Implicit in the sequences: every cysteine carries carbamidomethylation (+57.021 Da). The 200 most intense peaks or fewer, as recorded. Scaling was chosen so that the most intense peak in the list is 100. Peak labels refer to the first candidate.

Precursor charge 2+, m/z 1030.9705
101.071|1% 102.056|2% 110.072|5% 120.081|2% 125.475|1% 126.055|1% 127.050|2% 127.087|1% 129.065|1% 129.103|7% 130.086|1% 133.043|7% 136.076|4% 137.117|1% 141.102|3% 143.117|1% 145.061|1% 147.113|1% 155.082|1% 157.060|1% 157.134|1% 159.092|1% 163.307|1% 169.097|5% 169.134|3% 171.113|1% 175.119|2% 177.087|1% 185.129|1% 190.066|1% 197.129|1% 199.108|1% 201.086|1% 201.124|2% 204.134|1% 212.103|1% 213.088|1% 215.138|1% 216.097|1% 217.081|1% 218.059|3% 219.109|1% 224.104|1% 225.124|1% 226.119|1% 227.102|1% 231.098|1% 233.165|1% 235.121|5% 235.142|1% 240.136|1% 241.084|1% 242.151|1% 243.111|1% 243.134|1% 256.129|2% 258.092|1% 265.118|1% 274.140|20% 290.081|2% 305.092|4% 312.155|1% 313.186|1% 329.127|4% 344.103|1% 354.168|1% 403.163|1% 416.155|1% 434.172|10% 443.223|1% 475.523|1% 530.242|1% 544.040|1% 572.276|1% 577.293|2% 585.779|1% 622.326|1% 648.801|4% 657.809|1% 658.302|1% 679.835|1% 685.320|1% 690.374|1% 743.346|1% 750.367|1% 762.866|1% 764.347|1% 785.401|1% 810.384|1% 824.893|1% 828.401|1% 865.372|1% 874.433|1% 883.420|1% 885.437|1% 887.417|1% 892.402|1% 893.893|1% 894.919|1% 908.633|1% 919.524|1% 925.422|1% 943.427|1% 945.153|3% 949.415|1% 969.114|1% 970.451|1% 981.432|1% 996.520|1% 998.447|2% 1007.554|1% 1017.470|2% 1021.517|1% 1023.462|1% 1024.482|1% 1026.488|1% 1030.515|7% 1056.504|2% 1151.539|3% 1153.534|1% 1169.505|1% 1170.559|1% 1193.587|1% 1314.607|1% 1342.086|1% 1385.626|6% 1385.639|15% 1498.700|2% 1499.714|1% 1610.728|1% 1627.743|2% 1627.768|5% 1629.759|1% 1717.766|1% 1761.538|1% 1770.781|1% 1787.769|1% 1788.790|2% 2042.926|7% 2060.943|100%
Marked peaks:
  102.056 imm(E)
  110.072 imm(H)
  133.043 imm(C(cam))
  177.087 y2
  216.097 int SGA
  235.121 b2
  242.151 int GAI
  256.129 y3-H2O
  274.140 y3
  329.127 int CPA
  354.168 b3-H2O
  403.163 int IEC
  416.155 y4-H2O
  434.172 y4
  585.779 b10++
  648.801 b12-H2O++
  657.809 b12++
  810.384 b7-H2O
  828.401 b7
  925.422 b8-H2O
  943.427 b8
  1056.504 b9
  1153.534 b10-NH3
  1170.559 b10
  1314.607 b12
  1385.639 b13
  1498.700 b14
  1499.714 b14 M+1
  1610.728 b15-NH3
  1627.768 b15
  1770.781 b16-NH3
  1787.769 b16
  2060.943 precursor
Putative IDs:
1) HPHDIIDDINSGAIECPAS, 0.90
PTMs: only the fixed ones
Molecular formula: C86H133N25O32S
Mass error: -0.2 ppm
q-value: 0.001
Protein: Large ribosomal subunit protein uL11 (RPL12, E1BTG1)
Position in protein: 147-165
Organism: Gallus gallus
Precursor neutral mass: 2059.926 Da

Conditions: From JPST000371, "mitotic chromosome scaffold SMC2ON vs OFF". In terms of species, the sample is from Gallus gallus. Proteolysis was carried out with trypsin. Run on LTQ Orbitrap Velos.